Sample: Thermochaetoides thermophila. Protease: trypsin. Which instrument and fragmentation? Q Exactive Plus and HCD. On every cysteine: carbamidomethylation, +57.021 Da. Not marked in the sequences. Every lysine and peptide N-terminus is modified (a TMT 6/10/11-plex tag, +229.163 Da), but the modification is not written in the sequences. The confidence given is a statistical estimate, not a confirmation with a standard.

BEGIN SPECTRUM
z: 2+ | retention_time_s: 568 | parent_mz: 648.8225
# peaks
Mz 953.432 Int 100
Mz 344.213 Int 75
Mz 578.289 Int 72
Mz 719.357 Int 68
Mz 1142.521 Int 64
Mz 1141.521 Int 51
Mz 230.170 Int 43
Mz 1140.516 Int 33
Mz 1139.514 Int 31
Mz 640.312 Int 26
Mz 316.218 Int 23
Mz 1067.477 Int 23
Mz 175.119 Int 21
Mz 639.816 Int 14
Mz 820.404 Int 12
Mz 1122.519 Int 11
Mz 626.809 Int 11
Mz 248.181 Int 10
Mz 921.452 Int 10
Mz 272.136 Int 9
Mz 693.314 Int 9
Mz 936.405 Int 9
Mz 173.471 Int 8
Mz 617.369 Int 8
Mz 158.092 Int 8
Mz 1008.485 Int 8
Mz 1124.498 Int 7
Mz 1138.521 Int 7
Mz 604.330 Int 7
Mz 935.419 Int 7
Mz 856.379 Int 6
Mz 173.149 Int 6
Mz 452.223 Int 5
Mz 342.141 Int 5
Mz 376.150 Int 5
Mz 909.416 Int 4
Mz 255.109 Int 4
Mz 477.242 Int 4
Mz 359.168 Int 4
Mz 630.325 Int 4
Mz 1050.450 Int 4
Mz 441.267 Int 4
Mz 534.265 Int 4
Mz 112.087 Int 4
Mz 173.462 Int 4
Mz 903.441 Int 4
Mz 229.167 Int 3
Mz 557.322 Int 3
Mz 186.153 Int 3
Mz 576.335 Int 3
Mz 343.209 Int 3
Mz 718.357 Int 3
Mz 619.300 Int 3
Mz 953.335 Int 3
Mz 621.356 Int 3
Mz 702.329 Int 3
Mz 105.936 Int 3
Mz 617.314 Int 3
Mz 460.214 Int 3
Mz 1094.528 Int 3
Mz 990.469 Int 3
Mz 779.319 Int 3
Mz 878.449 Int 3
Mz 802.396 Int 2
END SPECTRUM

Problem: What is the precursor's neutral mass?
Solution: It comes to 1295.630 Da, via (m/z − 1.00728) × 2.

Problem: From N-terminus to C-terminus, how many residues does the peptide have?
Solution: The peptide has 9 residues.

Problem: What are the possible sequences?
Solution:
1) NPYN[+0.9840]TTSNR	99%

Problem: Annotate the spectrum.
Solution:
953.432: y8
344.213: b1
578.289: y5
719.357: b4
230.170: tag ion
640.312: parent-NH3++
316.218: a1
175.119: y1
639.816: parent-H2O++
820.404: b5
1122.519: b8
921.452: b6
272.136: y2-NH3
693.314: y6
936.405: y8-NH3
158.092: y1-NH3
1008.485: b7
604.330: b3
935.419: y8-H2O
856.379: y7
376.150: int PYN[+0.9840]
477.242: y4
359.168: y3-NH3
441.267: b2
112.087: immonium R-NH3
903.441: b6-H2O
576.335: a3
702.329: b4-NH3
460.214: y4-NH3
1094.528: a8
990.469: b7-H2O
802.396: b5-H2O

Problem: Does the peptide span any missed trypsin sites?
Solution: None.

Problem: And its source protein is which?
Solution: Ribosomal protein l34-like protein (CTHT_0071430, G0SFN0, Chaetomium thermophilum), residues 12 to 20.

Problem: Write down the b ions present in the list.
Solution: b1, b2, b3, b4, b5, b6, b7 and b8.